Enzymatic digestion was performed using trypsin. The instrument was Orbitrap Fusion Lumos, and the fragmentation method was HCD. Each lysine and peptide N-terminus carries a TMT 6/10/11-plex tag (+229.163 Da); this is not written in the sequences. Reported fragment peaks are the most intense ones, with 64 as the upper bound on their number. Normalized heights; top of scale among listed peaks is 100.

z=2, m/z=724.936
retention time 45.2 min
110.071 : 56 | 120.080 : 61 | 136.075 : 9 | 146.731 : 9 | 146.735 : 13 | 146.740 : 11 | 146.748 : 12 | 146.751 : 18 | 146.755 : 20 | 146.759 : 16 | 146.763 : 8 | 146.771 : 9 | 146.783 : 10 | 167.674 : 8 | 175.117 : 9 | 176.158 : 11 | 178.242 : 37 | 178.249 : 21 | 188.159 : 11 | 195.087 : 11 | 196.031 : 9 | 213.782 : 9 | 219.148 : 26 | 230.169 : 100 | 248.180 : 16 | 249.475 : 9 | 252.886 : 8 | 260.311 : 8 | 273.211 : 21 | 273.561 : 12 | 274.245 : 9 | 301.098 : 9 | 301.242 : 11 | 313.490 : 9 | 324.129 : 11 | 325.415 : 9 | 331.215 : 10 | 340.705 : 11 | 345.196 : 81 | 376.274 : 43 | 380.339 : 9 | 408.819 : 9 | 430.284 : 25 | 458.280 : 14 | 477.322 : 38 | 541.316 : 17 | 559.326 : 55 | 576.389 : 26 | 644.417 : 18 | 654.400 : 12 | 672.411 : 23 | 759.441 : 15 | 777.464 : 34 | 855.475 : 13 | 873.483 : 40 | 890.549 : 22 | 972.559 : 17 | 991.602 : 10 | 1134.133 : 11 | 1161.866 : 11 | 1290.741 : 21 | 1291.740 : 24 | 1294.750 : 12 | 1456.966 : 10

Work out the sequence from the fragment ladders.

The precursor is at m/z 724.936, its charge is 2+, and its neutral mass is 1447.857 Da.

y series | from C-terminus | start H2O + H+ (19.018):
y1 376.274: +357.256 = K(+229.16)
y2 477.322: +101.048 = T
y3 576.389: +99.067 = V
y5 777.464: +201.075 = possibly N + S (order not shown)
y6 890.549: +113.085 = L/I
y7 991.602: +101.053 = T
Last y ion to MH+: 457.26 = possibly D + L/I, or E + V, or M + P, or N + N, after taking off the terminal +229.16 (order not shown)

b series, read from the N-terminus, starting from a proton (1.007):
b1 345.196: +344.189 = perhaps D, after taking off the terminal +229.16
b2 458.280: +113.084 = L/I
b3 559.326: +101.046 = T
b4 672.411: +113.085 = L/I
b5 759.441: +87.030 = S
b6 873.483: +114.042 = N
b7 972.559: +99.076 = V
From the final b ion to the whole peptide (MH+ minus water): 458.30 = possibly K(+229.16) + T (order not shown)

These singly charged ions give only part of the sequence: [344.189 Da]LTLSNVTK. L = Leu or Ile.

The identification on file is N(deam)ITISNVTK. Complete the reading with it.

344.189 Da is (tmt)-N(deam), whose residues add up to 344.190.
Total: 1447.865 Da calculated, 1447.857 Da from the precursor.

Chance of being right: 0.99
Ion assignments:
* 230.169 = whole tag
* 345.196 = b1
* 376.274 = y1
* 430.284 = a2
* 458.280 = b2
* 477.322 = y2
* 541.316 = b3-H2O
* 559.326 = b3
* 576.389 = y3
* 644.417 = a4
* 654.400 = b4-H2O
* 672.411 = b4
* 759.441 = b5
* 777.464 = y5
* 855.475 = b6-H2O
* 873.483 = b6
* 890.549 = y6
* 972.559 = b7
* 991.602 = y7